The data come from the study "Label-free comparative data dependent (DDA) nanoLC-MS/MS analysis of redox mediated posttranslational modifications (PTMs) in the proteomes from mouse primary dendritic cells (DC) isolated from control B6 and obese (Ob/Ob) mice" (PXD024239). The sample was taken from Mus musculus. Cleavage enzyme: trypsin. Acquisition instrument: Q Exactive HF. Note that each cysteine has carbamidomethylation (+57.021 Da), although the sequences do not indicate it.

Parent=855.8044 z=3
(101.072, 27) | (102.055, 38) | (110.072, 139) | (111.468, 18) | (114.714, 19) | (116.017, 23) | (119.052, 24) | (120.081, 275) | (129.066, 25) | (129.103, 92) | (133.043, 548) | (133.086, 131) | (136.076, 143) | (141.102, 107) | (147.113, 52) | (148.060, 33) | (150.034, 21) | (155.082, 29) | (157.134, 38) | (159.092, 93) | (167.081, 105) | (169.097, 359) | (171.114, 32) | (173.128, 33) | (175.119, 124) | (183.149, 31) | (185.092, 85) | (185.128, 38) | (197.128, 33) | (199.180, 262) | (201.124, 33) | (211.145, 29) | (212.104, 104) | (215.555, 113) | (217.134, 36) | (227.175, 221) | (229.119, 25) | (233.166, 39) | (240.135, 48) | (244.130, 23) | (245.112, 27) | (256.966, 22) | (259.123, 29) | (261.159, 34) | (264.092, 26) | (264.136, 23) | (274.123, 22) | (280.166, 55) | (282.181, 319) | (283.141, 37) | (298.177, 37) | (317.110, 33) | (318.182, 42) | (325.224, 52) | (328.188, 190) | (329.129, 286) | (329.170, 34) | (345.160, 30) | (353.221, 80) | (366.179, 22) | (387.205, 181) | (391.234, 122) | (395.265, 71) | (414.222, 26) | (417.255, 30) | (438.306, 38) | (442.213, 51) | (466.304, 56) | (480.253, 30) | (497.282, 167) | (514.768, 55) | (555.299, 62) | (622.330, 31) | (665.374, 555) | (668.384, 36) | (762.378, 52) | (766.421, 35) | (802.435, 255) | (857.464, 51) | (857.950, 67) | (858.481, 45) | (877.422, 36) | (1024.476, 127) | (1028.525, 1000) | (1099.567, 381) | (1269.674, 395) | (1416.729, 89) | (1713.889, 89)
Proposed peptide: LLCPAILAPSLFGLAPEHPAPGPAR
Estimated confidence: very strong, 99%
Calculated mass: 2564.3937 Da
Precursor mass error: -0.9 ppm
Share of listed intensity explained: 74%
Bond coverage: 13 of 24
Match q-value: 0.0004
From protein: RAS protein activator like-3 (Rasal3, Q8C2K5)
Protein's organism: Mus musculus
Order not shown by the fragments: P4-A5, L7-A8, P9-L11, G13-L14, P16-E17, P19-A20, P21-A24
Annotation: imm E (102.055); imm H (110.072); imm F (120.081); imm C(cam) (133.043); internal PA-CO (141.102); internal PG (155.082); internal AI-CO (157.134); internal PS-H2O (167.081); internal PA (169.097); internal GL (171.114); internal SL-CO (173.128); y1 (175.119); internal PS (185.092); internal AI (185.128); a2 (199.180); internal SL (201.124); b2 (227.175); internal LF-CO (233.166); internal LF (261.159); internal LC (274.123); internal PSL-H2O (280.166); internal PAI (282.181); internal PSL (298.177); internal LFG (318.182); internal CPA (329.129); b3 (387.205); internal PAIL (395.265); internal LCPA (442.213); internal PAILA (466.304); y5-NH3 (480.253); y5 (497.282); y10^2+ (514.768); b5 (555.299); y7 (665.374); b6 (668.384); y8 (802.435); y17^2+ (857.464); y10 (1028.525); y11 (1099.567); y13 (1269.674); y14 (1416.729); y17 (1713.889)